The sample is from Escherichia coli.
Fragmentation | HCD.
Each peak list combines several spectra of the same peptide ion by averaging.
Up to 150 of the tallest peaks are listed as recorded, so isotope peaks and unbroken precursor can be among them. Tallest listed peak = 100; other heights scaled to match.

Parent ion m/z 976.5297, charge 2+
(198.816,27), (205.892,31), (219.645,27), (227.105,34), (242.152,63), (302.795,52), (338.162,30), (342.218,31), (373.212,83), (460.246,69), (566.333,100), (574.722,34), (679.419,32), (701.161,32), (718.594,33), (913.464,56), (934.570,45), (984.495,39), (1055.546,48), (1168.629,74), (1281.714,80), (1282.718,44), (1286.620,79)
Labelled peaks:
* 373.212 = y3 +PEK
* 460.246 = y4 +S
* 913.464 = y8
* 984.495 = y9 +A
* 1055.546 = y10 +A
* 1168.629 = y11 +I
* 1281.714 = y12 +I
* 242.152 = b2 +LQ
* 227.105 = PE internal
* 1282.718 = y12 M+1
Candidate: LQM(cam)QLIIAAPENISPEK (prob. 0.99)
Mods: carbamidomethylation on M3
Matched intensity: 52%
Bonds covered: 8 of 16
Protein match: Chromosome partition protein MukB (mukB, P22523)
Protein positions: 1426-1442
Species: Escherichia coli